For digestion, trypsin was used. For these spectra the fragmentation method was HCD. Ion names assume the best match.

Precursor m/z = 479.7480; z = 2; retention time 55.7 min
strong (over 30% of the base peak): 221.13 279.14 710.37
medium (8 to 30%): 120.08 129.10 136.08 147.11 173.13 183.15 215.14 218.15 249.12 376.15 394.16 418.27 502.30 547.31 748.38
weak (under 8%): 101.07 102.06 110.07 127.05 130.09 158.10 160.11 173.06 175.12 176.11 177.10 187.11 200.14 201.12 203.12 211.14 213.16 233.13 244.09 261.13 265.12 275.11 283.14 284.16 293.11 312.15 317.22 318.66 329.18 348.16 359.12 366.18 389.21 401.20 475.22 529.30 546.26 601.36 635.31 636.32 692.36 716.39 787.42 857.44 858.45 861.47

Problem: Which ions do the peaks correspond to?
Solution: 102.06 [imm. E] | 120.08 [imm. F] | 129.10 [y1-H2O] | 130.09 [y1-NH3] | 136.08 [imm. Y] | 147.11 [y1] | 200.14 [y2-H2O] | 201.12 [y2-NH3] | 218.15 [y2] | 221.13 [a2] | 249.12 [b2] | 265.12 [YE-CO internal] | 293.11 [YE internal] | 317.22 [y3] | 376.15 [YET-H2O internal] | 394.16 [YET internal] | 401.20 [ETVA internal] | 418.27 [y4] | 529.30 [y5-H2O] | 547.31 [y5] | 692.36 [y6-H2O] | 710.37 [y6] | 857.44 [y7]

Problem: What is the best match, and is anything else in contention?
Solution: TFYETVAK, 0.99

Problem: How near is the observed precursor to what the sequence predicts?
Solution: The calculated m/z comes out at 479.7477, for an error of +0.7 ppm.

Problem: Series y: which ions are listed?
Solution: y1, y2, y3, y4, y5, y6 and y7.

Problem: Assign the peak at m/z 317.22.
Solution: The ion at m/z 317.22 is y3, corresponding to the last 3 residues (VAK), charge 1+.

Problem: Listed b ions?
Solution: b2.